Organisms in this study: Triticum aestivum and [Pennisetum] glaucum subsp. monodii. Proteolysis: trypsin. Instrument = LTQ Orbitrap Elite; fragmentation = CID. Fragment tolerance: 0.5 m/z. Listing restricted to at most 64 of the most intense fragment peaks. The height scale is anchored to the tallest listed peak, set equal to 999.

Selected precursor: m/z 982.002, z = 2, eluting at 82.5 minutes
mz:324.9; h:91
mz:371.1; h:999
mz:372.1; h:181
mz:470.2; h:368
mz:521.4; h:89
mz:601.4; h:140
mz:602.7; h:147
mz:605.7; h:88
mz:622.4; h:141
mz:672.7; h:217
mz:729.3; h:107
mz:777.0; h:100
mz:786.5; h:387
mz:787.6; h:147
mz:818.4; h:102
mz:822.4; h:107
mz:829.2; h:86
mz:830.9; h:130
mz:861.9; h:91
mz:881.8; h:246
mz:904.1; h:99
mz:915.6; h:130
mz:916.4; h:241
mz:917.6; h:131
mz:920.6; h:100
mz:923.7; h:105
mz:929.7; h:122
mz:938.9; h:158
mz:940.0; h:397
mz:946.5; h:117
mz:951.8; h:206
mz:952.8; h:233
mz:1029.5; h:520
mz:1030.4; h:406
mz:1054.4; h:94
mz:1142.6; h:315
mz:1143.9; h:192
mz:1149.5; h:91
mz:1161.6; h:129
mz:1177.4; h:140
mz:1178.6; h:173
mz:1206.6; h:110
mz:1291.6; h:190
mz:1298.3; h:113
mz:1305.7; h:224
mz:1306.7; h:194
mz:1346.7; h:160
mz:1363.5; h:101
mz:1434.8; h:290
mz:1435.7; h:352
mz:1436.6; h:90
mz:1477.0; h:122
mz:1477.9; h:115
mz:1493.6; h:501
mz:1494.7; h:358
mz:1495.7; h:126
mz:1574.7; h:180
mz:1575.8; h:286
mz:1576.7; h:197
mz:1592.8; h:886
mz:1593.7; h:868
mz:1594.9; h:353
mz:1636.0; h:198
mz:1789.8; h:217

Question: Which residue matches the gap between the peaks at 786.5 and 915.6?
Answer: A difference of 129.1 is observed; it matches glutamate (E), residue mass 129.0.

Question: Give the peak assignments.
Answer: {"371.1": "y3", "372.1": "y3 iso1", "470.2": "y4", "601.4": "y5", "729.3": "y7", "786.5": "y8", "787.6": "y8 iso1", "915.6": "y9", "916.4": "b8-H2O", "1029.5": "y10", "1030.4": "y10 iso1", "1142.6": "y11", "1177.4": "b10", "1206.6": "a11", "1291.6": "b12", "1305.7": "y12", "1306.7": "y12 iso1", "1434.8": "y13", "1493.6": "b14", "1494.7": "b14 iso1", "1574.7": "b15-H2O", "1575.8": "b15-NH3", "1576.7": "b15-NH3 iso1", "1592.8": "b15", "1593.7": "b15 iso1"}

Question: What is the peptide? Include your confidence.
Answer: TQVTVEYLNEGGAMVPVR, 99%

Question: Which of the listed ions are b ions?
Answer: b10, b12, b14 and b15.